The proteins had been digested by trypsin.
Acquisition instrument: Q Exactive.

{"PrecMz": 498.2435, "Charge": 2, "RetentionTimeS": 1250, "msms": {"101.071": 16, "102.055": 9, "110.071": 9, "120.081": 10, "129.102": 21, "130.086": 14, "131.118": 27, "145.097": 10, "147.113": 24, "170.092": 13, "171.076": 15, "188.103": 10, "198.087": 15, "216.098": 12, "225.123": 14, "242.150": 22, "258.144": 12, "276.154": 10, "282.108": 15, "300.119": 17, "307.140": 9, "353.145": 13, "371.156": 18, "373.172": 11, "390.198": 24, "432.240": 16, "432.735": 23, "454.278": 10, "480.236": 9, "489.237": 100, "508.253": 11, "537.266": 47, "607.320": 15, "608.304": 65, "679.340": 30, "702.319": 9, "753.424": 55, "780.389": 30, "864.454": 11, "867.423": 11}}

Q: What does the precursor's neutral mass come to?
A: 994.472 Da = 2 × (m/z − 1.00728).

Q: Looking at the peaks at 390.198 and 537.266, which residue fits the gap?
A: The match is phenylalanine (F): gap 147.068, residue mass 147.068.

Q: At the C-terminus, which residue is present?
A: Lysine, written K.

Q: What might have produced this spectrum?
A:
#1 QSTAAFNEK (99%)

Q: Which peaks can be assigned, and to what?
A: 147.113 is y1 +K, 276.154 is y2 +E, 390.198 is y3 +N, 537.266 is y4 +F, 608.304 is y5 +A, 679.340 is y6 +A, 780.389 is y7 +T, 867.423 is y8 +S, 216.098 is b2 +QS, 129.102 is y1-H2O, 130.086 is y1-NH3, 258.144 is y2-H2O, 373.172 is y3-NH3, 198.087 is b2-H2O, 300.119 is b3-NH3, 371.156 is b4-NH3, 702.319 is b7-H2O, 101.071 is a1, 188.103 is a2, 489.237 is prec-H2O^2+, 102.055 is imm(E), 120.081 is imm(F)

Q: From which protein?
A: Putative eukaryotic translation initiation factor 3 subunit 7 (TGRH88_009250, A0A7J6KD95), residues 500 to 508.

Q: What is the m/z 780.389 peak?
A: The ion at m/z 780.389 is y7, corresponding to the last 7 residues (TAAFNEK), charge 1+.

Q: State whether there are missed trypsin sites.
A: Zero.

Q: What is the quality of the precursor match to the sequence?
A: The mass error is +0.5 ppm, as the calculated m/z is 498.2433.